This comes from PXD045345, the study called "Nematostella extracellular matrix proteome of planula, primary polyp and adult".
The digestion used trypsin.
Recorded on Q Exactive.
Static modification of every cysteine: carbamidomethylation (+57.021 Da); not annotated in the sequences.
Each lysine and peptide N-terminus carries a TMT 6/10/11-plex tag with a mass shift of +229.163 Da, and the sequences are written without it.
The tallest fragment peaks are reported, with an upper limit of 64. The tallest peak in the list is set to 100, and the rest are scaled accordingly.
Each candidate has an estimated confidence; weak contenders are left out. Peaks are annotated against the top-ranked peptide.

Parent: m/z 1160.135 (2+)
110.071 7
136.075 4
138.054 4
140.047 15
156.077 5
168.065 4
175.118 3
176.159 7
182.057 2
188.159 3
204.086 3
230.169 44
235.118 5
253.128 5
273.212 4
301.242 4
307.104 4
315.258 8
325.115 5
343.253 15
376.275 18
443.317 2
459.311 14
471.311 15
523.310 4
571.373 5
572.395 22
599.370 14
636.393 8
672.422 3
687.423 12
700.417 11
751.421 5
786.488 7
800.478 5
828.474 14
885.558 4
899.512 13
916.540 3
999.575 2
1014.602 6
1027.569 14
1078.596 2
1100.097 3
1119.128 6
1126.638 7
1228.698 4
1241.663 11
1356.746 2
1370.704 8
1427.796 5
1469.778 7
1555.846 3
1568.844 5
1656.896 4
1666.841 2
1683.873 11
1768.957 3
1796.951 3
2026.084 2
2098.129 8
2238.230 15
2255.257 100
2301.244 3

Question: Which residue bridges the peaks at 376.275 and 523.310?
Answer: Delta = 147.035; match: methionine (M) with oxidation (residue mass 147.035).

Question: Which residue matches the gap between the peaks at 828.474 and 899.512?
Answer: The separation is 71.038, consistent with alanine (A) at residue mass 71.037.

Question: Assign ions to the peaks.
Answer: y_1 +K (376.275) | y_2 +M(ox) (523.310) | y_3 +I (636.393) | y_4 +D (751.421) | y_7 +EVV (1078.596) | b_1 +L (343.253) | b_2 +Q (471.311) | b_3 +Q (599.370) | b_4 +T (700.417) | b_5 +Q (828.474) | b_6 +A (899.512) | b_7 +Q (1027.569) | b_8 +V (1126.638) | b_9 +D (1241.663) | b_10 +E (1370.704) | b_11 +V (1469.778) | b_12 +V (1568.844) | b_13 +D (1683.873) | b_14 +I (1796.951) | y_2-CH4SO (459.311) | y_3-CH4SO (572.395) | y_4-CH4SO (687.423) | y_5-CH4SO (786.488) | y_6-CH4SO (885.558) | y_7-CH4SO (1014.602) | y_9-CH4SO (1228.698) | y_10-CH4SO (1356.746) | y_11-CH4SO (1427.796) | y_12-CH4SO (1555.846) | y_13-CH4SO (1656.896) | b_13-NH3 (1666.841) | a_1 (315.258) | a_2 (443.317) | a_3 (571.373) | a_4 (672.422) | a_5 (800.478) | a_7 (999.575) | a_14 (1768.957) | tag ion (230.169)

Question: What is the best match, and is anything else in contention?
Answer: LQQTQAQVDEVVDIM(ox)K, high

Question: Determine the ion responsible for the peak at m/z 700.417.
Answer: For m/z 700.417, the assignment is b_4: the first 4 residues (LQQT), charge 1+.

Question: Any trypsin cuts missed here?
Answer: No site was missed.

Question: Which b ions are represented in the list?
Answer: b1, b2, b3, b4, b5, b6, b7, b8, b9, b10, b11, b12, b13 and b14.

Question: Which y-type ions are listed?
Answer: y1, y2, y3, y4 and y7.